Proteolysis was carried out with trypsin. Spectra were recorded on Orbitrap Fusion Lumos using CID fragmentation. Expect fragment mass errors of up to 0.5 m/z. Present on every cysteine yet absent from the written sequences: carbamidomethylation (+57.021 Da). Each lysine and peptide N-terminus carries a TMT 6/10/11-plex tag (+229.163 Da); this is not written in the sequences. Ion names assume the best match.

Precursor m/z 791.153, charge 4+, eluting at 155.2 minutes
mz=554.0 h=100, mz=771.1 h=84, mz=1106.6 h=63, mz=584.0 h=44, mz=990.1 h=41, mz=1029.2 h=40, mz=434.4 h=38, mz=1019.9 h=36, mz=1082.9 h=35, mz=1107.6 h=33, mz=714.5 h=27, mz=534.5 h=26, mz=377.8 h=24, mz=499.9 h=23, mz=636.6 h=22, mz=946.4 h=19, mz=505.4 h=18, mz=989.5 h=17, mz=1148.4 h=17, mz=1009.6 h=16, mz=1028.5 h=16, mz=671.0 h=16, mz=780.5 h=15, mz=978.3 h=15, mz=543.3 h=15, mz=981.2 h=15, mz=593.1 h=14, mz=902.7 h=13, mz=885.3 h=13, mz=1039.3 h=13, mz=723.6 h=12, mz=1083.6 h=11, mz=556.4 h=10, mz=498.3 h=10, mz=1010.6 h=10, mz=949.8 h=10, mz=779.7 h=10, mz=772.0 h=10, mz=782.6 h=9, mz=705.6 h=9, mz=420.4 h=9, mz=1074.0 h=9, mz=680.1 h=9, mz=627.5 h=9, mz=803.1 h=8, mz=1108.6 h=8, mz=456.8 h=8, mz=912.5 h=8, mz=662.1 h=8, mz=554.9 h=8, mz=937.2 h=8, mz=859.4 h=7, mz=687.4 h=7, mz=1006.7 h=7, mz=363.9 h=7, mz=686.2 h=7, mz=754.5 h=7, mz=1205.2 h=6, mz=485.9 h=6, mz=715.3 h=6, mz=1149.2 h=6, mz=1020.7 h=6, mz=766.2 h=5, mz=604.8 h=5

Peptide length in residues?
27 residues.

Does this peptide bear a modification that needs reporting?
No, there is none to report.

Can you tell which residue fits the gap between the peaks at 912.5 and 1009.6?
The step is 97.1; proline (P) has residue mass 97.1 and matches it.

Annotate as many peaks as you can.
y4: 556.4
y5 +M: 687.4
y7 +PQ: 912.5
y7++: 456.8
y8 +P: 1009.6
y8++: 505.4
y9 +P: 1106.6
y9++: 554.0
y16++: 902.7
y17++ +S: 946.4
y18++ +S: 989.5
y19++ +V: 1039.3
y20++ +S: 1082.9
y21++ +M: 1148.4
b2 +MH: 498.3
b5 +AGQ: 754.5
b5++: 377.8
b6++ +L: 434.4
b7++ +M: 499.9
b8++ +S: 543.3
b9++ +V: 593.1
b10++ +S: 636.6
b11++ +S: 680.1
b12++ +S: 723.6
b15++ +LPI: 885.3
b16++ +E: 949.8
b17++ +G: 978.3
b18++ +T: 1028.5
y17-H2O++: 937.2
b13-H2O++: 771.1
y8 13C: 1010.6
y9 13C: 1107.6

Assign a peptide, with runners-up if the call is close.
MHAGQLMSVSSSLPIEGTPPPQMPHFR
P(correct): 99%

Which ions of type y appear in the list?
y4, y5, y7, y8, y9, y16, y17, y18, y19, y20 and y21.